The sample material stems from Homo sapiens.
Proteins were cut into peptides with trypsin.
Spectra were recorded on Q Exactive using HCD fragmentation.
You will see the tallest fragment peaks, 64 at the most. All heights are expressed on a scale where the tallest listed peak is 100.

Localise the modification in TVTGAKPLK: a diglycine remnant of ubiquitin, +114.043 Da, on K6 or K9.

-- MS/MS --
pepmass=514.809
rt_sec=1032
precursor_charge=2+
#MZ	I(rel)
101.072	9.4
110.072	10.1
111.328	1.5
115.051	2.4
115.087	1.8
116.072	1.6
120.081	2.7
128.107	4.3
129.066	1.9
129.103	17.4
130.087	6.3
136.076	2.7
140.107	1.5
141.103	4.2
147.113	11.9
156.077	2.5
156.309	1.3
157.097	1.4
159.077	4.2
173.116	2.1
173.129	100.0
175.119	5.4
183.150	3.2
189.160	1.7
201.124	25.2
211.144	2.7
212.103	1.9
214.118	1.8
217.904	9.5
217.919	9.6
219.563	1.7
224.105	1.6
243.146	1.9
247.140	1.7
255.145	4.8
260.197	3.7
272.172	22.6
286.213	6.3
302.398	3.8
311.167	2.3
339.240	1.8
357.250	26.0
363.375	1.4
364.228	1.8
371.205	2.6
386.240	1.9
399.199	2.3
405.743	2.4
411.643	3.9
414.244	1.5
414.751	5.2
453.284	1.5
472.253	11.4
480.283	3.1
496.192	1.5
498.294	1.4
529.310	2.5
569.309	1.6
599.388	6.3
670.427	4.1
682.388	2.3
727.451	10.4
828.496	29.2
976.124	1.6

Placement on K6 fits y1 at 147.113, y2 at 260.197 and y3 at 357.250; placement on K9 does not. The site turns out to be K6: TVTGAK[GG]PLK.

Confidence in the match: very strong
Ions assigned: 147.11 [y1], 260.20 [y2], 357.25 [y3], 599.39 [y4], 670.43 [y5], 727.45 [y6], 364.23 [y6^2+], 828.50 [y7], 414.75 [y7^2+], 201.12 [b2], 129.10 [y1-H2O], 130.09 [y1-NH3], 339.24 [y3-H2O], 405.74 [y7-H2O^2+], 173.13 [a2], 101.07 [internal GA-CO], 129.07 [internal GA], 159.08 [internal TG], 183.15 [internal PL-CO], 211.14 [internal PL], 371.21 [internal GAK[GG]], 453.28 [internal K[GG]PL], 472.25 [internal TGAK[GG]]